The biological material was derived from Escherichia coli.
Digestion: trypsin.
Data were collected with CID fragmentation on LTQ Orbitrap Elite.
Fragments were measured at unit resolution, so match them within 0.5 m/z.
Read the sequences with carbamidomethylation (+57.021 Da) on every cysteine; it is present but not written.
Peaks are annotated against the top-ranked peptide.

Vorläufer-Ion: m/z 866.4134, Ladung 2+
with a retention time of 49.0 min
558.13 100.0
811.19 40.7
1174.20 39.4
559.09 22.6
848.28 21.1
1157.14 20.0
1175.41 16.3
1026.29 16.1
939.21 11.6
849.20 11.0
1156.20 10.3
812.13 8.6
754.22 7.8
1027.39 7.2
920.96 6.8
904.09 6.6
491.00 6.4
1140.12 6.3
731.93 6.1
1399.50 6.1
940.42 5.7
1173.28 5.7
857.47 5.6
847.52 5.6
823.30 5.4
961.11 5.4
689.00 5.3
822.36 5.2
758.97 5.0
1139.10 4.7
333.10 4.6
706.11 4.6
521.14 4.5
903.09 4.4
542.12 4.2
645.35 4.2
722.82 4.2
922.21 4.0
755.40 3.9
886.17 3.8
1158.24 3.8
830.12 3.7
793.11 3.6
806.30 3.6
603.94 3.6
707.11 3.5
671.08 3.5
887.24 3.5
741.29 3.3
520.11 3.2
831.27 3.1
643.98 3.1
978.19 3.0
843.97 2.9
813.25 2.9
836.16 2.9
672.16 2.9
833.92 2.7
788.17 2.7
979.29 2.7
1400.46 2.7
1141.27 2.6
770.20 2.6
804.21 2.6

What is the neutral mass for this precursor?
It comes to 1730.812 Da, via (m/z − 1.00728) × 2.

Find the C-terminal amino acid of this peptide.
Arginine [R].

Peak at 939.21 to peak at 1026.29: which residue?
The separation is 87.08, consistent with serine (S) at residue mass 87.03.

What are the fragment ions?
333.10 -> y3 +SAR, 558.13 -> y5 +PQ, 754.22 -> y7 +PV, 811.19 -> y8 +G, 939.21 -> y9 +Q, 1026.29 -> y10 +S, 1173.28 -> y11 +F, 706.11 -> b6, 978.19 -> b9 +SQG, 1174.20 -> b11 +PV, 1399.50 -> b13 +PQ, 689.00 -> b6-17, 903.09 -> b8-18, 904.09 -> b8-17, 961.11 -> b9-17, 1156.20 -> b11-18, 1157.14 -> b11-17, 755.40 -> y7 M+1, 812.13 -> y8 M+1, 1027.39 -> y10 M+1, 1158.24 -> b11-17 M+1, 1400.46 -> b13 M+1

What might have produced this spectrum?
SQDNNFSQGPVPQSAR - firm, 99%